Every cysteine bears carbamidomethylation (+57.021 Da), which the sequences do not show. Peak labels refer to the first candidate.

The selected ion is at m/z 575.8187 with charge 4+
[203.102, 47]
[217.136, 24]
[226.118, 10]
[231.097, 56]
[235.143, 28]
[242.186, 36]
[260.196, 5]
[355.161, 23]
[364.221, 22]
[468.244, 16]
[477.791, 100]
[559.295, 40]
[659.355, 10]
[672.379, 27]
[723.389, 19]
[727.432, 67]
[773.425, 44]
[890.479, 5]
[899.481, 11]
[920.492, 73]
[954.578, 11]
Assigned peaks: 242.19: b2, 260.20: y2, 355.16: int. PQE, 364.22: y6^2, 468.24: int. PQEL, 659.36: b13^2, 723.39: b14^2, 727.43: y6
Proposed peptides:
#1 LKVYAGAAHPHTAQQPQELKI (good, 90%)
Modifications: none
Calculated mass: 2299.2437 Da
Precursor mass error: +0.9 ppm
Matched intensity: 29%
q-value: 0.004
Protein match: Large ribosomal subunit protein uL13 (rplM, Q88N97)
Neutral mass: 2299.246 Da
Stretches of unproven order: L1-K2, V3-A13, P16-L19, K20-I21
Probable co-eluting peptide: TEFTLNAQAR (2+, m/z 575.80): 231.10: b2, 559.30: y5, 672.38: y6, 773.43: y7, 920.49: y8

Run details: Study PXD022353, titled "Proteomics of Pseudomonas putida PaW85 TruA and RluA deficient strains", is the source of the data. The sample was obtained from Pseudomonas putida KT2440. Recorded for this sample: strain: PaW85 (KT2440 isogenic); material: whole cells; genotype: rluA deletion; medium: M9 glucose + casamino acids; time: mid-log phase. The protease used was trypsin. Spectra were acquired on LTQ Orbitrap XL.